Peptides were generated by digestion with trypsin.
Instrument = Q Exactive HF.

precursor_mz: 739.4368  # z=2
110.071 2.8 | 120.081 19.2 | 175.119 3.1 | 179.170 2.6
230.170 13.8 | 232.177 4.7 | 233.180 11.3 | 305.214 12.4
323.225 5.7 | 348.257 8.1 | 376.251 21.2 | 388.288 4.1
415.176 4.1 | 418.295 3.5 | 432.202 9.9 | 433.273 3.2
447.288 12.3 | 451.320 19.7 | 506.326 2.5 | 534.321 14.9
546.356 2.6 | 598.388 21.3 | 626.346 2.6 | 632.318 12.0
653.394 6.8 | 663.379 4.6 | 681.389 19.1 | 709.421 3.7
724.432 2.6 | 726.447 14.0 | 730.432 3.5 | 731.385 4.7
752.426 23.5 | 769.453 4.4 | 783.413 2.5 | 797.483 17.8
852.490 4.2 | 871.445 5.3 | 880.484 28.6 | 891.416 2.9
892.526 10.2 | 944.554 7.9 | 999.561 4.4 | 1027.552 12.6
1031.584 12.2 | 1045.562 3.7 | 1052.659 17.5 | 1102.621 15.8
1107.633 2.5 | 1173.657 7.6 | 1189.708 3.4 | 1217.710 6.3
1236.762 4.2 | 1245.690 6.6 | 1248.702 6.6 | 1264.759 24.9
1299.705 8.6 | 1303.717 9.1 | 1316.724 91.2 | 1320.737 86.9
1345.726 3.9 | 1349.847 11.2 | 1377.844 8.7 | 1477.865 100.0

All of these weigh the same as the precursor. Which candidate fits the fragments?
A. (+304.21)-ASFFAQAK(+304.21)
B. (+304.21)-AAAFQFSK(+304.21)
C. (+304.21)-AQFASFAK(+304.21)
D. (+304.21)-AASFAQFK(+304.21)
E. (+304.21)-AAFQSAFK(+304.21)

(+304.21)-AASFAQFK(+304.21), listed as D. The b and y ions that match come to 4 for A, 6 for B, 4 for C, 14 for D and 8 for E.

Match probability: 99%
Annotation: 451.32 [y1], 598.39 [y2], 726.45 [y3], 797.48 [y4], 944.55 [y5], 1031.58 [y6], 1102.62 [y7], 376.25 [b1], 447.29 [b2], 534.32 [b3], 681.39 [b4], 752.43 [b5], 880.48 [b6], 1027.55 [b7], 709.42 [y3-NH3], 663.38 [b4-H2O], 348.26 [a1], 506.33 [a3], 653.39 [a4], 724.43 [a5], 852.49 [a6], 999.56 [a7], 730.43 [precursor-H2O^2+], 1477.87 [precursor], 120.08 [imm. F], 305.21 [cleaved tag]